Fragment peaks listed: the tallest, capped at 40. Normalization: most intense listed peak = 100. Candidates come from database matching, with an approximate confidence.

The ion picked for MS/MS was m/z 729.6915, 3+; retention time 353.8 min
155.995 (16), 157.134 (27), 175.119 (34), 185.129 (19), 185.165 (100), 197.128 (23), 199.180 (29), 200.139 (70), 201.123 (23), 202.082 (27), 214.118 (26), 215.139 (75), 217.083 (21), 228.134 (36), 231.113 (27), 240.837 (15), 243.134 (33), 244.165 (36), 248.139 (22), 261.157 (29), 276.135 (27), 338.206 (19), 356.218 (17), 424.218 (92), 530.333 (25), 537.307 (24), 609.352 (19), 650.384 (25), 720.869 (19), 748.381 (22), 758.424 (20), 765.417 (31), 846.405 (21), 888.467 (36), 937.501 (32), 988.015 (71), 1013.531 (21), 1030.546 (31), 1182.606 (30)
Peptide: EILNNDFQFETADLLYNK (near certain, 99%)
Molecular formula: C99H147N23O33; Theoretical neutral mass: 2186.0532 Da; Error: -0.2 ppm; Intensity explained: 33%; Backbone bonds with an ion: 9 of 17; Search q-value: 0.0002
Marked peaks:
155.995 16 ?
157.134 27 ?
175.119 34 ?
185.129 19 ?
185.165 100 ?
197.128 23 ?
199.180 29 ?
200.139 70 ?
201.123 23 ?
202.082 27 ?
214.118 26 ?
215.139 75 a2
217.083 21 ?
228.134 36 ?
231.113 27 ?
240.837 15 ?
243.134 33 b2
244.165 36 ?
248.139 22 ?
261.157 29 y2
276.135 27 ?
338.206 19 b3-H2O
356.218 17 b3
424.218 92 y3
530.333 25 ?
537.307 24 y4
609.352 19 ?
650.384 25 y5
720.869 19 ?
748.381 22 y6-NH3
758.424 20 ?
765.417 31 y6
846.405 21 b7
888.467 36 ?
937.501 32 y8
988.015 71 ?
1013.531 21 ?
1030.546 31 ?
1182.606 30 ?

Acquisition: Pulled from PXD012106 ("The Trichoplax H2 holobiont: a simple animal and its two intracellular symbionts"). The sample was prepared from Trichoplax sp. H2. Digestion enzyme: trypsin. Fragment spectra were generated by HCD and measured on Q Exactive.